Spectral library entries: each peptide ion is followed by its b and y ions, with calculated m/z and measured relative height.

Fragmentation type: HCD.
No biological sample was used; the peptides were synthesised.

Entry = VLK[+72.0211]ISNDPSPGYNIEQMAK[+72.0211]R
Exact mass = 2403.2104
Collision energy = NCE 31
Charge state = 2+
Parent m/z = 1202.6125
mz  int  annotation
175.119  17  y1
213.160  3  b2
375.235  13  y2
413.276  100  b3
446.272  9  y3
526.360  15  b4
577.313  14  y4
613.392  1  b5
689.843  3  y11++
705.371  12  y5
727.435  1  b6
781.885  5  y13++
834.414  13  y6
839.399  2  y14++
842.462  15  b7
914.460  1  b16++
939.515  1  b8
939.936  1  y16++
947.498  1  y7
996.478  1  y17++
1015.499  1  b18++
1026.547  3  b9
1061.541  7  y8
1096.536  1  y18++
1281.626  4  y10
1378.678  26  y11
1457.727  1  b13
1465.710  6  y12
1562.763  25  y13
1677.790  1  y14
1699.854  1  b15
1791.833  2  y15
1878.865  5  y16
1991.949  1  y17
//

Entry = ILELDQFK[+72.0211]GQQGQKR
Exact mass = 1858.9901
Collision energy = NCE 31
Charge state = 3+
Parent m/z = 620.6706
mz  int  annotation
175.119  100  y1
227.175  92  b2
244.651  1  y4++
303.214  10  y2
401.220  20  y7++
431.272  2  y3
469.302  1  b4
488.294  11  y4
501.278  13  y8++
574.812  24  y9++
616.353  9  y5
638.841  20  y10++
696.355  31  y11++
715.370  7  b12++
744.411  28  y6
752.897  33  y12++
801.433  75  y7
817.418  88  y13++
859.456  2  b7
873.960  40  y14++
1001.549  25  y8
1148.617  9  y9
1276.676  2  y10
//

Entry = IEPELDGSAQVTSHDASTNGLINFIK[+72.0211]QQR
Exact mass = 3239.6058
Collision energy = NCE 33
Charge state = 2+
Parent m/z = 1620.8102
mz  int  annotation
175.119  39  y1
243.134  18  b2
303.178  19  y2
340.187  39  b3
431.236  34  y3
631.352  78  y4
744.436  34  y5
891.505  41  y6
1005.548  100  y7
1040.490  18  b10
1101.069  15  y19++
1118.632  36  y8
1139.558  24  b11
1200.617  25  y21++
1272.644  54  y23++
1288.737  30  y10
1386.699  13  y25++
1402.780  35  y11
1499.747  49  y27++
1503.828  41  y12
1590.860  42  y13
1661.897  47  y14
1776.924  44  y15
1913.983  21  y16
//

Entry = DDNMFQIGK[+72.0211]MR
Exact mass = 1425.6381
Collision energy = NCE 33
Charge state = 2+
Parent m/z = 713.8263
mz  int  annotation
175.119  16  y1
231.061  20  b2
306.159  15  y2
345.104  70  b3
402.723  1  y6++
476.145  16  b4
476.258  1  y7++
506.276  8  y3
563.297  96  y4
623.213  5  b5
676.381  66  y5
751.272  2  b6
804.440  81  y6
864.356  1  b7
951.508  100  y7
1082.549  17  y8
1196.591  3  y9
//

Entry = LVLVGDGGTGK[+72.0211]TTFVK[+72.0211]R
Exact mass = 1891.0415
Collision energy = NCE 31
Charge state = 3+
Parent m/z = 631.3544
mz  int  annotation
175.119  35  y1
213.160  100  b2
237.655  2  y3++
311.190  9  y4++
326.244  46  b3
361.713  5  y5++
375.235  36  y2
412.237  2  y6++
425.312  5  b4
474.303  49  y3
482.334  2  b5
540.806  1  y8++
591.330  1  y9++
597.361  2  b6
619.841  4  y10++
621.372  52  y4
636.346  1  b13++
648.351  5  y11++
711.404  4  b8
722.420  60  y5
734.376  3  y13++
812.451  1  b9
823.467  63  y6
840.452  4  y15++
869.473  6  b10
1023.583  9  y7
1069.589  3  b11
1080.605  15  y8
1181.652  2  y9
1238.674  3  y10
1295.695  3  y11
1467.744  3  y13
//

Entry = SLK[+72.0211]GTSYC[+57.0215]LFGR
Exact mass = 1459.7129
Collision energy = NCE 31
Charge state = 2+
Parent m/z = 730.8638
mz  int  annotation
175.119  53  y1
201.123  59  b2
232.140  76  y2
379.209  58  y3
401.239  100  b3
458.261  8  b4
492.293  22  y4
559.309  2  b5
902.419  1  y7
1060.488  59  y9
1229.587  3  b10
1260.604  4  y10
//

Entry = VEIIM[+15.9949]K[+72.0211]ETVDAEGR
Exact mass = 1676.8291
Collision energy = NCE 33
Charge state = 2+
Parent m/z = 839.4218
mz  int  annotation
175.119  19  y1
229.118  100  b2
232.140  30  y2
342.202  56  b3
361.183  10  y3
432.220  39  y4
455.286  11  b4
547.247  29  y5
566.302  7  b9++
602.322  4  b5
612.282  13  y10++
646.315  19  y6
747.363  49  y7
876.406  64  y8
1076.522  80  y9
1223.557  42  y10
1336.641  18  y11
1449.725  7  y12
//

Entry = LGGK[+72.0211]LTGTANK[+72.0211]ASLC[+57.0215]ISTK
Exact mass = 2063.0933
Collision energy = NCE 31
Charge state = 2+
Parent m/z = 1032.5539
mz  int  annotation
147.113  12  y1
171.113  15  b2
228.134  5  b3
248.160  19  y2
335.193  69  y3
428.250  100  b4
436.248  1  b9++
448.277  3  y4
541.334  31  b5
593.327  4  b11++
608.307  3  y5
632.832  1  y11++
642.382  29  b6
683.356  1  y12++
699.404  1  b7
800.451  13  b8
808.919  2  b15++
871.488  6  b9
908.977  16  b17++
918.990  1  y16++
985.531  2  b10
1185.647  6  b11
1256.684  2  b12
1422.726  7  y13
1456.801  3  b14
//